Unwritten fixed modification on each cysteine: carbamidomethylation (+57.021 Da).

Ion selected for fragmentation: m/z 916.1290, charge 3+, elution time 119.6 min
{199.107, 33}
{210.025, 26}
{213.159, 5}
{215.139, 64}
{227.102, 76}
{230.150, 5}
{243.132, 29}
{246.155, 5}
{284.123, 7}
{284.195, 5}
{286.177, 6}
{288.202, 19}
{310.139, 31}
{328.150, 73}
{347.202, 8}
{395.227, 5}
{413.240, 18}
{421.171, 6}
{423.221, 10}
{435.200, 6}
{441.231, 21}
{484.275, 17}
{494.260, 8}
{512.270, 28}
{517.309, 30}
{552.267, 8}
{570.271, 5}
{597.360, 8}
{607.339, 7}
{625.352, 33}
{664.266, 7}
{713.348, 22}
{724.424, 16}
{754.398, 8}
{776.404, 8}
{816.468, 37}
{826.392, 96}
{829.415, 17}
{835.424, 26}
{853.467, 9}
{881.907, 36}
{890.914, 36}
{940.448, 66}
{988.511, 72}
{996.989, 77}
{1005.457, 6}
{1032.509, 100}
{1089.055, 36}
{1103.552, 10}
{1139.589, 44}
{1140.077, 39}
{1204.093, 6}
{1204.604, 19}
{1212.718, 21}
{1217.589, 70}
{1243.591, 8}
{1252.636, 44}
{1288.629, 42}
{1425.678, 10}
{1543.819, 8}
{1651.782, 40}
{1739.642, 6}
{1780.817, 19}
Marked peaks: {"246.155": "y(2)", "347.202": "y(3)", "517.309": "y(5)", "816.468": "y(7)", "988.511": "y(9)", "1103.552": "y(10)", "552.267": "y(10)²⁺", "1217.589": "y(12)", "1288.629": "y(13)", "1425.678": "y(14)", "713.348": "y(14)²⁺", "1651.782": "y(16)", "826.392": "y(16)²⁺", "1780.817": "y(17)", "890.914": "y(17)²⁺", "940.448": "y(18)²⁺", "996.989": "y(19)²⁺", "1032.509": "y(20)²⁺", "1089.055": "y(21)²⁺", "1139.589": "y(22)²⁺", "1204.093": "y(23)²⁺", "1252.636": "y(24)²⁺", "243.132": "b(2)", "570.271": "b(5)", "754.398": "b(7)", "881.907": "y(17)-H2O²⁺", "215.139": "a(2)", "199.107": "int(EP-CO)", "213.159": "int(LV)", "227.102": "int(EP)", "284.195": "int(ALV)", "286.177": "int(TLA)", "310.139": "int(PET-H2O)", "328.150": "int(PET)", "413.240": "int(ALVE)", "435.200": "int(PEHA)", "441.231": "int(PETL)", "512.270": "int(PETLA)", "625.352": "int(PETLAL)"}
Possible peptides:
  LEPETLALVEPEHAGGN[Deamidated]GDWIGITAR, 0.95
Mods: deamidation on N17
Elemental formula: C121H188N32O41
Calculated monoisotopic mass: 2745.3610 Da
Bond coverage: 18 of 25
Observed mass: 2745.365 Da
Residues the ladder does not order: L1-E2, P11-E12, G18-D19, W20-I21, G22-I23, A25-R26

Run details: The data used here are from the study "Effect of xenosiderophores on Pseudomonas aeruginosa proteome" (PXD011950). Source species: Pseudomonas aeruginosa PAO1. Sample details: strain: PAO1; material: cell lysate; medium: iron-starvation medium. Digestion was done with trypsin. Instrument for these spectra: Q Exactive.